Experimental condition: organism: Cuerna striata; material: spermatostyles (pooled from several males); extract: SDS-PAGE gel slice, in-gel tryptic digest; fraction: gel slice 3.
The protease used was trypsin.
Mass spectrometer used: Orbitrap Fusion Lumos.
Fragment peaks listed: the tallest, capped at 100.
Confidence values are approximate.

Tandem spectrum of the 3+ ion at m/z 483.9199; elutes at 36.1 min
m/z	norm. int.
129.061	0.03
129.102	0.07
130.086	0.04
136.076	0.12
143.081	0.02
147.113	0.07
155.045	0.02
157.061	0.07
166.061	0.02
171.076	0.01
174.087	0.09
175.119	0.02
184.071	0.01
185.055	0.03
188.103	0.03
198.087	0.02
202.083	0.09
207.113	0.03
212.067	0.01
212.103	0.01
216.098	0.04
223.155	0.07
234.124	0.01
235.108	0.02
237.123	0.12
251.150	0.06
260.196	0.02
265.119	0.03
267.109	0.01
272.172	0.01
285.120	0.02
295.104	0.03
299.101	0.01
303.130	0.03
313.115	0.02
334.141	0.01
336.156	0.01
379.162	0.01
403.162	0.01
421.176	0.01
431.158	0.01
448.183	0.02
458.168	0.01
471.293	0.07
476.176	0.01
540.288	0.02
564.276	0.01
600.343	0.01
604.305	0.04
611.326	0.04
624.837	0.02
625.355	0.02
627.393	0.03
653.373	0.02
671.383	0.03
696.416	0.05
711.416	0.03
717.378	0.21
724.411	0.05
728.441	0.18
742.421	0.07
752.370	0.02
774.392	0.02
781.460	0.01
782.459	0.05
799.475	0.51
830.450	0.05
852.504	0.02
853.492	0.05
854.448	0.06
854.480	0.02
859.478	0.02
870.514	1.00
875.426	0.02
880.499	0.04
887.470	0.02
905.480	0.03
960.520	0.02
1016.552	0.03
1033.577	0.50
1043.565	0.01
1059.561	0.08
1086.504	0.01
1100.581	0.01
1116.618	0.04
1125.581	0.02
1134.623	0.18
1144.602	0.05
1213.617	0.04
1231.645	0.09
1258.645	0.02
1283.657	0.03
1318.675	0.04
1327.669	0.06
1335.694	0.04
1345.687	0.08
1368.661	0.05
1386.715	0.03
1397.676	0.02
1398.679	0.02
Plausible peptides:
  NSNTYAATRPNLK (99%)
Modifications: none
Formula: C61H100N20O21
Calculated mass: 1448.7372 Da
Intensity explained: 66%
Backbone bonds with an ion: 11 of 12
Protein match: CoA-binding domain-containing protein (g.8941, A0A1B6EQS4)
Location: 21-33
Neutral mass: 1448.738 Da
Specificity: one end was not made by the enzyme
Explained peaks:
y1-18 129.102
y1-17 130.086
Y immonium 136.076
int. AA 143.081
y1 147.113
a2 174.087
b2-18 184.071
b2-17 185.055
int. NT-28 188.103
int. NT-18 198.087
b2 202.083
int. YA-28 207.113
int. PN 212.103
int. NT 216.098
int. YA 235.108
int. TY-28 237.123
y2 260.196
int. TY 265.119
int. SNT-18 285.120
b3-17 299.101
int. SNT 303.130
int. TYA 336.156
int. NTY 379.162
y4 471.293
y11^2 624.837
y5 627.393
y6-17 711.416
y6 728.441
y7-18 781.460
y7 799.475
y8-18 852.504
y8-17 853.492
y8 870.514
y9-17 1016.552
y9 1033.577
y10-18 1116.618
y10 1134.623
y11-17 1231.645
y12-17 1318.675
y12 1335.694